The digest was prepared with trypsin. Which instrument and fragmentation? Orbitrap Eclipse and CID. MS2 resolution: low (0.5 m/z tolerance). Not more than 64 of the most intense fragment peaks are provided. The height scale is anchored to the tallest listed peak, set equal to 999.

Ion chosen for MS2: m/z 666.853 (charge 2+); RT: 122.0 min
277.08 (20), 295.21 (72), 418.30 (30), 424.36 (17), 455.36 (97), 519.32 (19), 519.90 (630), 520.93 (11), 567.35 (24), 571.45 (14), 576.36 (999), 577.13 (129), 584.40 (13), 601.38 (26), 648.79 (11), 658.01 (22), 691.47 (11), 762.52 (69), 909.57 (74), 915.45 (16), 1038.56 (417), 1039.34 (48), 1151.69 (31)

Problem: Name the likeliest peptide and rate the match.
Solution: (tmtpro)-LTGDAFELY
P(correct): 0.99

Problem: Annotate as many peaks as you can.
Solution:
| m/z | ion |
|---|---|
| 576.36 | b(3) |
| 1038.56 | b(7) |
| 455.36 | b(6) 2+ |
| 909.57 | b(6) |
| 295.21 | y(2) |
| 762.52 | b(5) |
| 1151.69 | b(8) |
| 418.30 | b(1) |
| 658.01 | p-H2O 2+ |
| 691.47 | b(4) |

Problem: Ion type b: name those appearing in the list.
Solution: b1, b3, b4, b5, b6, b7 and b8.